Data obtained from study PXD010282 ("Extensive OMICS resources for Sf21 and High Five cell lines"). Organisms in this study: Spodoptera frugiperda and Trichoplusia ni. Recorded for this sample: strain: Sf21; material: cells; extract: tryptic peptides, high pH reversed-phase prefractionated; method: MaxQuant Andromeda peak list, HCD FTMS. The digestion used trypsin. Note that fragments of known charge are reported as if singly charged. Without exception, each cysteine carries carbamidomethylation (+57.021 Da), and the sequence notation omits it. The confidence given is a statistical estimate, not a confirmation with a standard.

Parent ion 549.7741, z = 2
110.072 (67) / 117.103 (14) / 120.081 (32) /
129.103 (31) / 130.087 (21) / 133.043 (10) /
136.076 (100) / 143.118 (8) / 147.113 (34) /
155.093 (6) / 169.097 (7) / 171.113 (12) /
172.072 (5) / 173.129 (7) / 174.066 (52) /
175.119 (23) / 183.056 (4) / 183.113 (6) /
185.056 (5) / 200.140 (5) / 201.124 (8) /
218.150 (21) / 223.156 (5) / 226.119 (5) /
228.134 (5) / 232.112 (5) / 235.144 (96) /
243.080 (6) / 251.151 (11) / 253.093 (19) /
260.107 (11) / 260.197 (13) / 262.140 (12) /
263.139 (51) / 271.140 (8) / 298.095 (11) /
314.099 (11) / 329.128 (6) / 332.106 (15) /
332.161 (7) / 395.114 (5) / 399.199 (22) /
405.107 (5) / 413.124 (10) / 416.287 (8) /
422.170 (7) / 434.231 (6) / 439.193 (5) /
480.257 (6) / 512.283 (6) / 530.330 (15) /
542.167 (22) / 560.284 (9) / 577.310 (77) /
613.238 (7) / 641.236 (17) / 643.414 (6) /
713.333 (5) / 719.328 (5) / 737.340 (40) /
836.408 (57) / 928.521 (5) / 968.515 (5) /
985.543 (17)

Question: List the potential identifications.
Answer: YVVCPAYAR
Confidence: 0.99

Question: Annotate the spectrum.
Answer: 136.08 [Imm-Y] | 235.14 [a2] | 577.31 [y5] | 836.41 [y7] | 263.14 [b2] | 737.34 [y6] | 175.12 [y1] | 260.11 [VC internal] | 133.04 [Imm-C(cam)] | 560.28 [y5-NH3] | 332.16 [PAY internal] | 169.10 [PA internal] | 329.13 [CPA internal] | 480.26 [y4] | 232.11 [VC-CO internal]

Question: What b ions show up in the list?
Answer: b2.

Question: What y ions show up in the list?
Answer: y1, y4, y5, y6 and y7.

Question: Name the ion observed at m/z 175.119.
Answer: The ion y1 accounts for m/z 175.119: the last residue (R), charge 1+.